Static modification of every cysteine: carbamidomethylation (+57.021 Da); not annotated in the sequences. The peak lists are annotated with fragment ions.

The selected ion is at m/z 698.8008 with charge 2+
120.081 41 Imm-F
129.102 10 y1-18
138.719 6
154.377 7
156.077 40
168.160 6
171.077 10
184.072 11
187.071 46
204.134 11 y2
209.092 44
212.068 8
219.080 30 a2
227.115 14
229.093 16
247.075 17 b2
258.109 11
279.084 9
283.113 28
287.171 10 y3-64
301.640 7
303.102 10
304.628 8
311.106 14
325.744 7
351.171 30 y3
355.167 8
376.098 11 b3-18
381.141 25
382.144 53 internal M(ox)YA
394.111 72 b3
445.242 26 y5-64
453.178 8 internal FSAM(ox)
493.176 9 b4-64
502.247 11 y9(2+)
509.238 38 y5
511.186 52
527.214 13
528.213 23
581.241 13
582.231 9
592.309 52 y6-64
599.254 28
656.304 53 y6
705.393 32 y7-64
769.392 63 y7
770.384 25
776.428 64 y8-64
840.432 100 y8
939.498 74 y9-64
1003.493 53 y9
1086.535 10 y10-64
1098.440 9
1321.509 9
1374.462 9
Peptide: DMM(ox)YALFSAM(ox)GK (98%)
PTMs: oxidation on M3 and oxidation on M10 | Formula: C60H93N13O19S3 | Calculated monoisotopic mass: 1395.5873 Da | Share of listed intensity explained: 62% | Backbone bonds with an ion: 8 of 11 | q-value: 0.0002 | Order taken from the database: D1-M2, S8-A9, G11-K12

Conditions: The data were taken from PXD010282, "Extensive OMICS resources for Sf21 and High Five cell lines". Species listed for the study: Spodoptera frugiperda and Trichoplusia ni. Recorded for this sample: strain: High Five; material: cells; extract: tryptic peptides, high pH reversed-phase prefractionated; method: MaxQuant Andromeda peak list, HCD FTMS. The protein sample was treated with trypsin for digestion. Fragments with a clear isotope pattern were recalculated as singly charged ions.